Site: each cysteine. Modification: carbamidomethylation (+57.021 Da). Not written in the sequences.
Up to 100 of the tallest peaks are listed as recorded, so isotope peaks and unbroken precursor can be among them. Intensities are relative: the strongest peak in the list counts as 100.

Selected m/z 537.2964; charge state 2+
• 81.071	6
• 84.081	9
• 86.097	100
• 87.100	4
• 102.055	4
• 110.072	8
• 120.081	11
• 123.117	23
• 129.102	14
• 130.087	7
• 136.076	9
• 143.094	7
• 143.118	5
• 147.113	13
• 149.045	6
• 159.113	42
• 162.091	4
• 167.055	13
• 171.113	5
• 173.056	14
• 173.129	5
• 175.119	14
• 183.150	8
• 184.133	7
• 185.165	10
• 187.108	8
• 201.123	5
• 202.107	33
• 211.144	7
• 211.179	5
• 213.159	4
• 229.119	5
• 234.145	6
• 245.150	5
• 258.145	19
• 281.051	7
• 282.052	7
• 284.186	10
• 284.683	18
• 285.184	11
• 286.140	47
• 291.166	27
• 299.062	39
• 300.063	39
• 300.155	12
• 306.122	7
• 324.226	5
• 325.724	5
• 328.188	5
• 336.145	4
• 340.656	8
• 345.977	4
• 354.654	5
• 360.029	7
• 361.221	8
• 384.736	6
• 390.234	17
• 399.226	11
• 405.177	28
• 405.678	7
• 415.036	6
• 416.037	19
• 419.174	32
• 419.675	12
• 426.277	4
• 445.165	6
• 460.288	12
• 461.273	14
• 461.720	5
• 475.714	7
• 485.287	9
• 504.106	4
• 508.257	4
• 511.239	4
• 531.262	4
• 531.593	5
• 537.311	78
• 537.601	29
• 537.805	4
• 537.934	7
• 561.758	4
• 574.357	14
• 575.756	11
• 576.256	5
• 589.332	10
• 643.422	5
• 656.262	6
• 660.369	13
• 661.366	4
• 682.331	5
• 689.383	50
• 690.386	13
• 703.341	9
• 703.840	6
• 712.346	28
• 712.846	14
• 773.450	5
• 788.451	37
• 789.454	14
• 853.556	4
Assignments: 147.113 = y1 +K; 234.145 = y2 +S; 291.166 = y3 +G; 390.234 = y4 +V; 461.273 = y5 +A; 574.357 = y6 +L; 689.383 = y7 +D; 788.451 = y8 +V; 173.056 = b2 +DG; 286.140 = b3 +L; 129.102 = y1-H2O; 130.087 = y1-NH3; 258.145 = a3; 300.155 = int(DLA); 328.188 = int(LVD); 399.226 = int(VDLA); 84.081 = immonium K-NH3; 86.097 = immonium L/I; 87.100 = immonium L/I iso1; 690.386 = y7 iso1; 789.454 = y8 iso1
Assignment: DGLVDLAVGSK
Match probability: 0.99
Formula: C46H80N12O17
Mass error: +1.7 ppm
Matched intensity: 34%
Cleavages seen: 9 of 10
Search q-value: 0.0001
Protein match: Integrin alpha-X (Itgax, Q9QXH4)
Stretches of unproven order: D1-G2

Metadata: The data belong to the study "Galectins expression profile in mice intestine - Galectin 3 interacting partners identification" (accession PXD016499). The material is from Mus musculus. Sample conditions: strain: C57BL/6; material: jejunum enterocytes. The digest was prepared with trypsin. For these spectra the fragmentation method was HCD.